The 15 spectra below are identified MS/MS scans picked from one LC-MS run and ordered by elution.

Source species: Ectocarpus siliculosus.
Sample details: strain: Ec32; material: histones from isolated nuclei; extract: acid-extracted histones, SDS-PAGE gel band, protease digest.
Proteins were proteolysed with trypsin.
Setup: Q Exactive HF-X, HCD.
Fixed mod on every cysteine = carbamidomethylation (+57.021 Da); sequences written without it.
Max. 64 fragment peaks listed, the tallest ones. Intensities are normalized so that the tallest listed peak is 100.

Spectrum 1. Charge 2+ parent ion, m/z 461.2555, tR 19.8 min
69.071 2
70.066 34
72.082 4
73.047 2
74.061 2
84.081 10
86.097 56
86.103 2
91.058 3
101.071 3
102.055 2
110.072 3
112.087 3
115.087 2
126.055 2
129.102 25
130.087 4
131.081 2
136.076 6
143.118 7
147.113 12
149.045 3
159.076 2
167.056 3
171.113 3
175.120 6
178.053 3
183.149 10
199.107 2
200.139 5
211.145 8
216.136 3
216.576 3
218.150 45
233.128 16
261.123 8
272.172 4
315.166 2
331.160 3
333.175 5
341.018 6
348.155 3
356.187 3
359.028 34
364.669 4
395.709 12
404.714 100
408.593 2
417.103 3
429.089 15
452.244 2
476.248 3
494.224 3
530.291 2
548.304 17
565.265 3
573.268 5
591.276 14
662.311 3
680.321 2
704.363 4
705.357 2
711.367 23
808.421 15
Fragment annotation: {"147.113": "y1 +K", "218.150": "y2 +A", "333.175": "y3 +D", "548.304": "y5 +SK", "711.367": "y6 +Y", "356.187": "y6++", "808.421": "y7 +P", "404.714": "y7++", "211.145": "b2 +IP", "704.363": "b6", "129.102": "y1-H2O", "130.087": "y1-NH3", "200.139": "y2-H2O", "315.166": "y3-H2O", "530.291": "y5-H2O", "395.709": "y7-H2O++", "183.149": "a2", "216.136": "int. SK", "233.128": "int. PY-CO", "261.123": "int. PY", "331.160": "int. SKD", "348.155": "int. PYS", "476.248": "int. PYSK", "494.224": "int. YSKD", "591.276": "int. PYSKD", "662.311": "int. PYSKDA", "70.066": "P immonium", "84.081": "K-NH3 immonium", "86.097": "L/I immonium", "136.076": "Y immonium"}
Sequence: IPYSKDAK
How sure: almost certain

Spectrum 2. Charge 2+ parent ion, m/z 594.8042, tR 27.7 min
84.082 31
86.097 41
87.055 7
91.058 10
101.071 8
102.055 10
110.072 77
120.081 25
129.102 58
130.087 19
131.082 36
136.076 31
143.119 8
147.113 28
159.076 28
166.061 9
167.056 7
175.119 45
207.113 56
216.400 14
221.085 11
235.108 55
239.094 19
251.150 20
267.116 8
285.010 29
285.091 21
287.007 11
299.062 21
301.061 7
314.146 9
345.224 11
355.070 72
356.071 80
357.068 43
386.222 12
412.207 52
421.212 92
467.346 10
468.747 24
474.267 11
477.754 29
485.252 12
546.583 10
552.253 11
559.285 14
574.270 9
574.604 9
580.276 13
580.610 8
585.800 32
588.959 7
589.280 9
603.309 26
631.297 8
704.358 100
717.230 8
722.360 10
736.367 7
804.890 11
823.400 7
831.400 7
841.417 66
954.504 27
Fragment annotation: {"175.119": "y1 +R", "345.224": "y3 +AV", "474.267": "y4 +E", "603.309": "y5 +E", "704.358": "y6 +T", "841.417": "y7 +H", "421.212": "y7++", "954.504": "y8 +L", "477.754": "y8++", "559.285": "y9++ +Y", "235.108": "b2 +AY", "485.252": "b4 +LH", "823.400": "y7-H2O", "412.207": "y7-H2O++", "468.747": "y8-H2O++", "207.113": "a2", "585.800": "parent-H2O++", "251.150": "int. LH", "86.097": "L/I immonium", "102.055": "E immonium", "110.072": "H immonium", "136.076": "Y immonium"}
Sequence: AYLHTEEAVR
How sure: almost certain

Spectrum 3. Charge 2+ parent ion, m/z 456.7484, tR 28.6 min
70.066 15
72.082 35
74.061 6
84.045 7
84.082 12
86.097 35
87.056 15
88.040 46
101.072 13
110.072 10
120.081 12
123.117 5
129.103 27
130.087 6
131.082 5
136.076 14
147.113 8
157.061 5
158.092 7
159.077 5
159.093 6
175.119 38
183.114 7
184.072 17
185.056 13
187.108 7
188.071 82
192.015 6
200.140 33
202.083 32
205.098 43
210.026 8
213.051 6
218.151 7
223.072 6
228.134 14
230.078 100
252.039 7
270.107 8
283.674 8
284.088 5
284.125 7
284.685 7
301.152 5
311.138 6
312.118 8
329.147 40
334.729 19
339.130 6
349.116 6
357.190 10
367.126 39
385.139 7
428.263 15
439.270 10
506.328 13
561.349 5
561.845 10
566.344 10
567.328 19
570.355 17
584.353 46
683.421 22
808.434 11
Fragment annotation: {"175.119": "y1 +R", "584.353": "y5", "683.421": "y6 +V", "230.078": "b2 +ND", "329.147": "b3 +V", "158.092": "y1-NH3", "439.270": "y4-NH3", "567.328": "y5-NH3", "213.051": "b2-NH3", "311.138": "b3-H2O", "312.118": "b3-NH3", "87.056": "a1", "202.083": "a2", "301.152": "a3", "200.140": "int. VQ-CO", "228.134": "int. VQ", "70.066": "P immonium", "72.082": "V immonium", "84.045": "Q-NH3 immonium", "86.097": "L/I immonium", "88.040": "D immonium", "101.072": "Q immonium"}
Sequence: NDVQPALR
How sure: highly likely

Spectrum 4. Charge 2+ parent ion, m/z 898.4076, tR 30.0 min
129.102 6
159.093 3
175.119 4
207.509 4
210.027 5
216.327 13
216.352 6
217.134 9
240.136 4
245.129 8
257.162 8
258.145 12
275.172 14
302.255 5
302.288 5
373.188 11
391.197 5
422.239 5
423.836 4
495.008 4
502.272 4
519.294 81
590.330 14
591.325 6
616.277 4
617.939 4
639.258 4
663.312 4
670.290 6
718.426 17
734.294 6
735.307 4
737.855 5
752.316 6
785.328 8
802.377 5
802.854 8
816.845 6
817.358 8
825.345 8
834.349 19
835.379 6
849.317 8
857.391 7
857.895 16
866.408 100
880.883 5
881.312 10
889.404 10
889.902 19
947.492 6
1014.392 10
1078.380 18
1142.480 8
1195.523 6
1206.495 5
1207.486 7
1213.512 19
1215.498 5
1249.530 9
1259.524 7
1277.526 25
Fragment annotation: {"275.172": "y2 +QK", "422.239": "y3 +F", "519.294": "y4 +P", "590.330": "y5 +A", "718.426": "y6 +K", "947.492": "y8 +ND", "734.294": "b5", "849.317": "b6 +D", "1078.380": "b8 +ND", "1206.495": "b9 +K", "1277.526": "b10 +A", "639.258": "b10++", "825.345": "b13++ +PFQ", "129.102": "y1-H2O", "257.162": "y2-H2O", "258.145": "y2-NH3", "502.272": "y4-NH3", "670.290": "b5-CH4SO", "1014.392": "b8-CH4SO", "1142.480": "b9-CH4SO", "1259.524": "b10-H2O", "752.316": "b12-H2O++", "816.845": "b13-NH3++", "1249.530": "a10", "866.408": "parent-CH4SO++", "889.404": "parent-H2O++", "889.902": "parent-NH3++", "217.134": "int. PF-CO", "245.129": "int. PF", "373.188": "int. PFQ", "159.093": "W immonium"}
Sequence: WREM(+15.99)DDNDKAPFQK
How sure: almost certain

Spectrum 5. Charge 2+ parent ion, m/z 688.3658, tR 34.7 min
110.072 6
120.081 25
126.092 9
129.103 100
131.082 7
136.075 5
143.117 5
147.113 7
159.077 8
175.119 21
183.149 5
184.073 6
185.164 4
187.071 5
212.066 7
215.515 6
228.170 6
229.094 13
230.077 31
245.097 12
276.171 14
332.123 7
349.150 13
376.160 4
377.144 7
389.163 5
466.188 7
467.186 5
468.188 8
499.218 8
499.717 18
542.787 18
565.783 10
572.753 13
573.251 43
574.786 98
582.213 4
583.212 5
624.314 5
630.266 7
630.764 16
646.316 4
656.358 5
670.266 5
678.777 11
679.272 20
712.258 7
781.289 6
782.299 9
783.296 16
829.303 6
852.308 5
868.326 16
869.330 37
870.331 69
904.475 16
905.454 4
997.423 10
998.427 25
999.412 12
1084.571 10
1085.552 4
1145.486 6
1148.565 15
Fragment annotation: {"175.119": "y1 +R", "904.475": "y8", "1148.565": "y10 +PM(+15.99)", "574.786": "y10++", "624.314": "y11++ +V", "228.170": "b2 +KV", "1084.571": "y10-CH4SO", "542.787": "y10-CH4SO++", "565.783": "y10-H2O++"}
Sequence: KVPM(+15.99)TEVSEALR
How sure: highly likely

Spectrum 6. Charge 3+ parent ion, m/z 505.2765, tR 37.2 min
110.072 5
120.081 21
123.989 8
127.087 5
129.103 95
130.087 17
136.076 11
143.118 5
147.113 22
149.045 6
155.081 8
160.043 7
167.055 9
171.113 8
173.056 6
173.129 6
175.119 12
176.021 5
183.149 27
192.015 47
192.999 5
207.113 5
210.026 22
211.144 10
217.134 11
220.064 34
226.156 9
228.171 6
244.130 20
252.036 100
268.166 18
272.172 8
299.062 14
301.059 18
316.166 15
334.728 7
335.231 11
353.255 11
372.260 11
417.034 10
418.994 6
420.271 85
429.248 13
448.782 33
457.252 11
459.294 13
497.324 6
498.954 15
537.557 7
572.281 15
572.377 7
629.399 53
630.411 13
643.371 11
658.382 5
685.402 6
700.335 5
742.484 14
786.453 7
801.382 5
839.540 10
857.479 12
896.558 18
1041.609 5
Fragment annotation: {"175.119": "y1 +R", "272.172": "y2 +P", "457.252": "y4 +AN", "572.281": "y5 +D", "700.335": "y6 +Q", "801.382": "y7 +T", "228.171": "b2 +VK", "211.144": "b2-NH3"}
Sequence: VKLIMQTQDANPR
How sure: highly likely

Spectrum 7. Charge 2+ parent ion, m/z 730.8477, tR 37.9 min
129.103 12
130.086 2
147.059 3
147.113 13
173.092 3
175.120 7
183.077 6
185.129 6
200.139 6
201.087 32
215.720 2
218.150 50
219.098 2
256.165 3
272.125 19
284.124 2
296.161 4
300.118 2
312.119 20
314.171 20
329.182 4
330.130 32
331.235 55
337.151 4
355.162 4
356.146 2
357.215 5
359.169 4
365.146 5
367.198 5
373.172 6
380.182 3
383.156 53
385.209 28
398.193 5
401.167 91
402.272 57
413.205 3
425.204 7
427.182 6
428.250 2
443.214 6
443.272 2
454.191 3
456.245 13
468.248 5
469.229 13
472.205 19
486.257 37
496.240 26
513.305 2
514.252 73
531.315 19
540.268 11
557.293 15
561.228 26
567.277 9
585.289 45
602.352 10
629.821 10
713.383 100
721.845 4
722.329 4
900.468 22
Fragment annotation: {"175.120": "y1 +R", "900.468": "y8", "629.821": "y11++ +RSD", "359.169": "b3 +SDR", "561.228": "b5 +SD", "721.845": "parent-H2O++", "722.329": "parent-NH3++"}
Sequence: SDRSDPVAWANSR
How sure: highly likely

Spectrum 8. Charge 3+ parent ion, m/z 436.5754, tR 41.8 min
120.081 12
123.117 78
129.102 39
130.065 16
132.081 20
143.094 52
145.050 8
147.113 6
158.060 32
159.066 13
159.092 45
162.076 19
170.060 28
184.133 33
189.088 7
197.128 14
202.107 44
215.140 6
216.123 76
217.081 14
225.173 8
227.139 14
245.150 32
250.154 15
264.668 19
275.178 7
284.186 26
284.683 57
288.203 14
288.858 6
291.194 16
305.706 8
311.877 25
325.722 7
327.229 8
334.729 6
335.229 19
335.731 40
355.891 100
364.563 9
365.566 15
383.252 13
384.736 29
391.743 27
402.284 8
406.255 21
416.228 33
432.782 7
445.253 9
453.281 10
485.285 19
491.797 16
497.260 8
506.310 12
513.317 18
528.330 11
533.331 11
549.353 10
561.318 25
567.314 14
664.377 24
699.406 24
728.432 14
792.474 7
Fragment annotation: {"147.113": "y1 +K", "402.284": "y3 +VR", "549.353": "y4 +F", "275.178": "y4++", "664.377": "y5 +D", "792.474": "y6 +K", "453.281": "y7++ +L", "561.318": "y9++ +SE", "129.102": "y1-H2O", "120.081": "F immonium", "159.092": "W immonium"}
Sequence: WSELKDFVRK
How sure: highly likely

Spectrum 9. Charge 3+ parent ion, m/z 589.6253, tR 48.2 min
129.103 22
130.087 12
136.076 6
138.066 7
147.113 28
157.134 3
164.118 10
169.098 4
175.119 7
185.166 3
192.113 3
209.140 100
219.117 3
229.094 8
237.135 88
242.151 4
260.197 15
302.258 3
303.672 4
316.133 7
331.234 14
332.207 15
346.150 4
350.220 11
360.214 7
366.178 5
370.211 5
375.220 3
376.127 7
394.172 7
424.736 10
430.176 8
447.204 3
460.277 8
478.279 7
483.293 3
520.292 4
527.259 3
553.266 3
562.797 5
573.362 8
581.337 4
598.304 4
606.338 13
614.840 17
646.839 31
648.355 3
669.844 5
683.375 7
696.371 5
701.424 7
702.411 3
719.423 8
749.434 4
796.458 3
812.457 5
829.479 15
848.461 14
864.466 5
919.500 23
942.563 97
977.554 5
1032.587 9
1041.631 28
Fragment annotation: {"175.119": "y1 +R", "520.292": "y4 +LMT", "749.434": "y6 +TK", "375.220": "y6++", "864.466": "y7 +D", "977.554": "y8 +I", "562.797": "y9++ +M(+15.99)", "598.304": "y10++ +A", "646.839": "y11++ +P", "696.371": "y12++ +V", "229.094": "b3 +GGN", "376.127": "b4 +M(+15.99)", "614.840": "y11-CH4SO++"}
Sequence: GGNM(+15.99)VPAM(+15.99)IDTKLMTR
How sure: highly likely
Another precursor seems to contribute: HVLQQLEALK, charge 2, m/z 589.85; its peaks: y1 147.113, b2 237.135, y2 260.197, y3 331.234, b3 350.220, y4 460.277, b4 478.279, y5 573.362, b5 606.338, y6 701.424, b6 719.423, y7 829.479, b7 848.461, b8 919.500, y8 942.563, b9 1032.587, y9 1041.631

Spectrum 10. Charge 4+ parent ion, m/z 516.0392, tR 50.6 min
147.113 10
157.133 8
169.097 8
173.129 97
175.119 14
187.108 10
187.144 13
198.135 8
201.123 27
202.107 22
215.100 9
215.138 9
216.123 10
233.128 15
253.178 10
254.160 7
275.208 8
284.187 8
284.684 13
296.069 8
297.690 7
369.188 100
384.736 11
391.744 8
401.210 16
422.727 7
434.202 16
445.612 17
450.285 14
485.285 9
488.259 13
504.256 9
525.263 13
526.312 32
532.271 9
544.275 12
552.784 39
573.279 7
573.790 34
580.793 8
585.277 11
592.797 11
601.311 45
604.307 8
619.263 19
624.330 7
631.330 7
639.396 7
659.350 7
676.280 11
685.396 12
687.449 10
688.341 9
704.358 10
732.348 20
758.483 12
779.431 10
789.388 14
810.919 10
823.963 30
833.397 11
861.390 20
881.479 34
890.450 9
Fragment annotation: {"147.113": "y1 +K", "275.208": "y2 +K", "758.483": "y7", "823.963": "y16++", "881.479": "y17++ +D", "201.123": "b2 +TV", "173.129": "a2"}
Sequence: TVVDGGYRPVSTAAAEVLKK
How sure: highly likely

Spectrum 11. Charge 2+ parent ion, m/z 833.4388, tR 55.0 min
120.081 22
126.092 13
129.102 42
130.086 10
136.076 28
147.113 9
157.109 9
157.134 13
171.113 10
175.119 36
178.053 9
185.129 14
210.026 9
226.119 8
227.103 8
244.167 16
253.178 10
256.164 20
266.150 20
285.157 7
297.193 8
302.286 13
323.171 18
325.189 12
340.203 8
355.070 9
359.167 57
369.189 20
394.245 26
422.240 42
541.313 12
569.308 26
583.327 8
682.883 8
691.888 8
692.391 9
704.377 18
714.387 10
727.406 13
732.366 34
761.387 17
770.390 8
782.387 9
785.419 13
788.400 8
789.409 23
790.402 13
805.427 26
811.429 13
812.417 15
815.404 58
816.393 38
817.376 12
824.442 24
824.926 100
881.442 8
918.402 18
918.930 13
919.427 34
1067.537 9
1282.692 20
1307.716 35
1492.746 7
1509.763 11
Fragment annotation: {"175.119": "y1 +R", "714.387": "y8", "785.419": "y9 +A", "1307.716": "y13", "1509.763": "y15 +SD", "359.167": "b3 +RSD", "782.387": "b6 +YLF", "881.442": "b7 +V", "157.109": "y1-H2O", "583.327": "y6-NH3", "1492.746": "y15-NH3", "824.442": "parent-H2O++", "824.926": "parent-NH3++", "285.157": "int. VAGG", "120.081": "F immonium", "136.076": "Y immonium"}
Sequence: RSDYLFVAGGPVGTAR
How sure: highly likely

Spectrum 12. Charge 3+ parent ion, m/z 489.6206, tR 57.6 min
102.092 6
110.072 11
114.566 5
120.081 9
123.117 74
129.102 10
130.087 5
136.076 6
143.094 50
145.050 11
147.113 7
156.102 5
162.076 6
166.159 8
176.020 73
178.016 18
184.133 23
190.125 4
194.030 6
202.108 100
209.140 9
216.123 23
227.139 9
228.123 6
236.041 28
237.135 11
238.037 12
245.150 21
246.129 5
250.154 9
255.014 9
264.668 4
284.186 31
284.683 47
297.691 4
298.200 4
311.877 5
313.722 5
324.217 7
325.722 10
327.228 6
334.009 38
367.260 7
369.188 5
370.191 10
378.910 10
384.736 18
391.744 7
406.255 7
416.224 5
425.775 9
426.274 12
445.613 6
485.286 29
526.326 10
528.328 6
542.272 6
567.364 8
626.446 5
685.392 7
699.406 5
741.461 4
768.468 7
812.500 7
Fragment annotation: {"147.113": "y1 +K", "313.722": "y5++", "741.461": "y6 +D", "812.500": "y7 +A", "237.135": "b2 +HV", "228.123": "b4++ +AF", "542.272": "b5 +S", "129.102": "y1-H2O", "130.087": "y1-NH3", "209.140": "a2", "110.072": "H immonium", "120.081": "F immonium"}
Sequence: HVAFSIADLRPLK
How sure: highly likely

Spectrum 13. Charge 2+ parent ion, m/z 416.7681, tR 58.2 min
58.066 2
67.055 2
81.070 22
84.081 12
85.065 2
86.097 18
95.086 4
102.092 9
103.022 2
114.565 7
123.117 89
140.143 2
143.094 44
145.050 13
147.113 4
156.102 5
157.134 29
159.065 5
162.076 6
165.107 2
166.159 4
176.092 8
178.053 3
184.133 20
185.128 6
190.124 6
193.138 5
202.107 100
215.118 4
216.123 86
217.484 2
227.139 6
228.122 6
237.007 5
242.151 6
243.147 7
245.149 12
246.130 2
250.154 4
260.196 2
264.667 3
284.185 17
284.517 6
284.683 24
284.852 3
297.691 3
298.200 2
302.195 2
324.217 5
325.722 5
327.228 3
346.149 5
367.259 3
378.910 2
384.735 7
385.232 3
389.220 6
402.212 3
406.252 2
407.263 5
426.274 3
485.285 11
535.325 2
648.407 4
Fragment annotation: {"147.113": "y1 +K", "260.196": "y2 +I", "407.263": "y3 +F", "535.325": "y4 +Q", "648.407": "y5 +I", "185.128": "b2 +AI", "426.274": "b4 +IQ", "157.134": "a2", "84.081": "K-NH3 immonium", "86.097": "L/I immonium"}
Sequence: AIIQFIK
How sure: highly likely

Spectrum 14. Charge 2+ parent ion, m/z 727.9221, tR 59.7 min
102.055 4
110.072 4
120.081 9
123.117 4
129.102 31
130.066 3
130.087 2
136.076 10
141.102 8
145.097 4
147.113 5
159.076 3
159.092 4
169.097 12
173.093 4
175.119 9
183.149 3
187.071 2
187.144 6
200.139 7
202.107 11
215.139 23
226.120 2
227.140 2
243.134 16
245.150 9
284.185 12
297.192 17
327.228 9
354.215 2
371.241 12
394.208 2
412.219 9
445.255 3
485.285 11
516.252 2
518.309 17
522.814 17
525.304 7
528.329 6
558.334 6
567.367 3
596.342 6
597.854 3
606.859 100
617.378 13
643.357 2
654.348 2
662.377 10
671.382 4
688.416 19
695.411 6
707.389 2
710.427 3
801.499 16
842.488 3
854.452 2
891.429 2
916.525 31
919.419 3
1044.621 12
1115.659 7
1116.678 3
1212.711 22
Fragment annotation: {"175.119": "y1 +R", "371.241": "y3 +PV", "518.309": "y4 +F", "617.378": "y5 +V", "688.416": "y6 +A", "801.499": "y7 +L", "916.525": "y8 +D", "1044.621": "y9 +K", "522.814": "y9++", "1115.659": "y10 +A", "558.334": "y10++", "1212.711": "y11 +P", "606.859": "y11++", "671.382": "y12++ +E", "243.134": "b2 +LE", "654.348": "b6", "354.215": "y3-NH3", "597.854": "y11-H2O++", "662.377": "y12-H2O++", "215.139": "a2", "141.102": "int. PA-CO", "169.097": "int. PA", "200.139": "int. AK", "297.192": "int. PAK", "412.219": "int. PAKD", "525.304": "int. PAKDL", "596.342": "int. PAKDLA", "102.055": "E immonium", "120.081": "F immonium"}
Sequence: LEPAKDLAVFPVR
How sure: almost certain

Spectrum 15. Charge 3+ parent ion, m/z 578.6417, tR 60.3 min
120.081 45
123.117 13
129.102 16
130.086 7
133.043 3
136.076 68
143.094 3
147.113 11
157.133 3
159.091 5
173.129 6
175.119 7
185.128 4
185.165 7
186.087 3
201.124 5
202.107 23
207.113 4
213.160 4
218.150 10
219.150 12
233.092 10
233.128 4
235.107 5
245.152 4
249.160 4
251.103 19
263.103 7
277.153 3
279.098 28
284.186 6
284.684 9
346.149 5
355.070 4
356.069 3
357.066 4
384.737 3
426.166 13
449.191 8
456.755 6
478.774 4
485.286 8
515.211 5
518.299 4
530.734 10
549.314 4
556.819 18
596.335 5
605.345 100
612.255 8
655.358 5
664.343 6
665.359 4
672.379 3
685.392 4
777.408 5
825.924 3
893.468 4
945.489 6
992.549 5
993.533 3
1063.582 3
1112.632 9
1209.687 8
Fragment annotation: {"147.113": "y1 +K", "218.150": "y2 +A", "1112.632": "y10", "556.819": "y10++", "1209.687": "y11 +P", "605.345": "y11++", "279.098": "b2 +YD", "426.166": "b3 +F", "129.102": "y1-H2O", "130.086": "y1-NH3", "201.124": "y2-NH3", "596.335": "y11-H2O++", "777.408": "y14-NH3++", "251.103": "a2", "235.107": "int. DF-CO", "263.103": "int. DF", "665.359": "int. PPNVEK", "120.081": "F immonium", "136.076": "Y immonium"}
Sequence: YDFVPPNVEKEVVAK
How sure: highly likely